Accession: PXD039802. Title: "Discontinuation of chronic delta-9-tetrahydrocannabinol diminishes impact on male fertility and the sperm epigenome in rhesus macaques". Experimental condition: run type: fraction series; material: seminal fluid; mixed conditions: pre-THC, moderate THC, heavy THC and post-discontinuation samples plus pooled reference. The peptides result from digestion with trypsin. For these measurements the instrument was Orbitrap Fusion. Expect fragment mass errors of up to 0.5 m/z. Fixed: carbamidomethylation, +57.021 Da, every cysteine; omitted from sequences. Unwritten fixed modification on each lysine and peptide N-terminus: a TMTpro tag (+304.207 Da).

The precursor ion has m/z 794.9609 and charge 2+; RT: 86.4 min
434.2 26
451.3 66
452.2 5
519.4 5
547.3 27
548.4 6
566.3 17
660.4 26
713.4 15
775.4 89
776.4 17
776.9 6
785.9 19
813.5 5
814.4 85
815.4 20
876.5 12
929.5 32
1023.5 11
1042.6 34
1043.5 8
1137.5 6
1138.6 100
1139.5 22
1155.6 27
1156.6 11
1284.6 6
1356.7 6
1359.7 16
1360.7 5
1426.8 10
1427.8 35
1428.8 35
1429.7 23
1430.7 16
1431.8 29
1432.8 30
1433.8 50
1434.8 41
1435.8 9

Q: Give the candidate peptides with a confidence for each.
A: EILDTFDK (very strong, 99%)

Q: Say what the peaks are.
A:
  451.3 y1
  566.3 y2
  713.4 y3
  814.4 y4
  929.5 y5
  1042.6 y6
  1155.6 y7
  434.2 b1
  547.3 b2
  660.4 b3
  775.4 b4
  876.5 b5
  1023.5 b6
  1138.6 b7
  519.4 a2
  785.9 prec-H2O 2+
  452.2 y1 iso1
  776.4 b4 iso1
  815.4 y4 iso1
  1043.5 y6 iso1
  1139.5 b7 iso1
  1156.6 y7 iso1